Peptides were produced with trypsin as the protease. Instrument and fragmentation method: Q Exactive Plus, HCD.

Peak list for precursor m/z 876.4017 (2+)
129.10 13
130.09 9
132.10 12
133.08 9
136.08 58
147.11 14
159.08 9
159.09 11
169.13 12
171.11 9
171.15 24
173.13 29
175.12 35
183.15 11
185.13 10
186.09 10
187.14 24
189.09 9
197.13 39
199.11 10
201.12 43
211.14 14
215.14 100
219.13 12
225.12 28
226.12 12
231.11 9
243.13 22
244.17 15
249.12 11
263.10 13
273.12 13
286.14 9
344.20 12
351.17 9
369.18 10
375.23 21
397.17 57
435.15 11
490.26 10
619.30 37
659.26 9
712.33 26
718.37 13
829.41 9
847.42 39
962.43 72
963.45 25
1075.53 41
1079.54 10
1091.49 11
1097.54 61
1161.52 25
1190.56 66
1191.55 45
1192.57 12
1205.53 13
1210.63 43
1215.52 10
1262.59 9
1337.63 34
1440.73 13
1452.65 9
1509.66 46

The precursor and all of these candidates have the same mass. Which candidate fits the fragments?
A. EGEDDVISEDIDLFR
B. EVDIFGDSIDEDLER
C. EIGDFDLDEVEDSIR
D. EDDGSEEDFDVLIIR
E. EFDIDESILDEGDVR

Final answer: C, EIGDFDLDEVEDSIR. Matched b and y ions stand at 1 for A, 2 for B, 13 for C, 1 for D and 1 for E.

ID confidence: secure
Peaks accounted for: 171.11 is IG internal; 173.13 is SI-CO internal; 175.12 is y1; 201.12 is SI internal; 215.14 is a2; 225.12 is b2-H2O; 243.13 is b2; 263.10 is DF internal; 286.14 is IGD internal; 375.23 is y3; 397.17 is b4-H2O; 435.15 is GDFD internal; 490.26 is y4; 619.30 is y5; 659.26 is b6-H2O; 718.37 is y6; 829.41 is y7-H2O; 847.42 is y7; 962.43 is y8; 1075.53 is y9; 1190.56 is y10; 1337.63 is y11; 1452.65 is y12; 1509.66 is y13